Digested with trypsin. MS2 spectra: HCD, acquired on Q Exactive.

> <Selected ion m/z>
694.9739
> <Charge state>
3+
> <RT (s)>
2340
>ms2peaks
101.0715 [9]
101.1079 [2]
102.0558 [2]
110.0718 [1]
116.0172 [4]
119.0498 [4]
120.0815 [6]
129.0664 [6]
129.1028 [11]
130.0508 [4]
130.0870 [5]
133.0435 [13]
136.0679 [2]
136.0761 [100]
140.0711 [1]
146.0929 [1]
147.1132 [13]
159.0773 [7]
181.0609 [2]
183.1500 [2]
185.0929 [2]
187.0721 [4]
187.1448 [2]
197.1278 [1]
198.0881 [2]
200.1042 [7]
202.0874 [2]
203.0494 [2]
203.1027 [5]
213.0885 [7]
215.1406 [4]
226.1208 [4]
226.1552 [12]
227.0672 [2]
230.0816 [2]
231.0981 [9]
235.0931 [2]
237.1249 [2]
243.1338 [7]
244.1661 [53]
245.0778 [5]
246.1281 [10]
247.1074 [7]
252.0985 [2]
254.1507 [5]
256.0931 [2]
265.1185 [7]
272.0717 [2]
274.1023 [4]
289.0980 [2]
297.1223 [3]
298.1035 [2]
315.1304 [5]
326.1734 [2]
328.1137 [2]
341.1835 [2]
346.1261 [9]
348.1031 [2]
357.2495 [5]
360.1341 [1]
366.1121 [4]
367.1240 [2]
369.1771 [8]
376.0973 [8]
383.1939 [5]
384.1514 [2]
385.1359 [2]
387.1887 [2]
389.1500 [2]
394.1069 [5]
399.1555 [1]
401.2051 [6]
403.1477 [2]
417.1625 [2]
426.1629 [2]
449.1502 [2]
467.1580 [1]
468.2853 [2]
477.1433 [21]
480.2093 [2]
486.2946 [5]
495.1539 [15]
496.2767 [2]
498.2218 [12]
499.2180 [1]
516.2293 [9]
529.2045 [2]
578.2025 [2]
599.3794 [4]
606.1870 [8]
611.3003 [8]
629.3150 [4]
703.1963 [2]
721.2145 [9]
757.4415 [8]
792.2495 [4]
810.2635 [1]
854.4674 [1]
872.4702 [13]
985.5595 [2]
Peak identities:
y1 147.1132
y2 244.1661
y3 357.2495
y4 486.2946
y5 599.3794
y7 757.4415
y8 872.4702
y9 985.5595
b3 394.1069
b4 495.1539
b7 810.2635
y1-H2O 129.1028
y1-NH3 130.0870
y2-H2O 226.1552
y4-H2O 468.2853
y8-H2O 854.4674
b3-H2O 376.0973
b4-H2O 477.1433
b5-H2O 606.1870
b6-H2O 721.2145
b7-H2O 792.2495
a1 116.0172
a2 203.0494
a3 366.1121
a4 467.1580
int(GT) 159.0773
int(DA) 187.0721
int(TI-CO) 187.1448
int(TI-H2O) 197.1278
int(AQ) 200.1042
int(TE-CO) 203.1027
int(TE-H2O) 213.0885
int(TI) 215.1406
int(ED-H2O) 227.0672
int(TE) 231.0981
int(YT-CO) 237.1249
int(IE) 243.1338
int(ED) 245.0778
int(YT-H2O) 247.1074
int(DGT-H2O) 256.0931
int(YT) 265.1185
int(DGT) 274.1023
int(QC(cam)) 289.0980
int(DAQ) 315.1304
int(TED-H2O) 328.1137
int(TED) 346.1261
int(AQC(cam)) 360.1341
int(IDGT) 387.1887
int(C(cam)ID) 389.1500
int(GTIE) 401.2051
int(TEDA) 417.1625
imm Q 101.0715
imm K 101.1079
imm E 102.0558
imm C(cam) 133.0435
imm Y 136.0761
Best hit: C(pyrocam)SYTEDAQC(cam)IDGTIEIPK 0.70